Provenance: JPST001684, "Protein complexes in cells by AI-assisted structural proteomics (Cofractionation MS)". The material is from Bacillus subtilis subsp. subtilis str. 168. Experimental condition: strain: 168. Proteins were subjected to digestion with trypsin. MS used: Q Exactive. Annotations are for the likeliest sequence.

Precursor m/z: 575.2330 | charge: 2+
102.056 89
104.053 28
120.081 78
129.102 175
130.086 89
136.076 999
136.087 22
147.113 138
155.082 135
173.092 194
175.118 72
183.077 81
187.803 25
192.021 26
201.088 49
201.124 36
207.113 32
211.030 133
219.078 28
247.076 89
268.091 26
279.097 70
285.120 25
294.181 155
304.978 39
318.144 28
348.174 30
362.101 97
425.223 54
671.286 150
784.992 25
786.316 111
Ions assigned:
  102.056 a1
  104.053 immonium M
  120.081 immonium F
  129.102 y1-H2O
  130.086 y1-NH3
  136.076 immonium Y
  147.113 y1
  173.092 a2
  183.077 b2-H2O
  201.088 b2
  219.078 internal DM-CO
  247.076 internal DM
  279.097 internal YD
  294.181 y2
  362.101 internal DMD
  425.223 y3
  671.286 y5
  786.316 y6
Best candidate: EAYDMDMFK (99%)
Mods: none; Backbone bonds with an ion: 6 of 8; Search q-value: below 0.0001; Order not fixed by the main ion series: E1-A2, M5-D6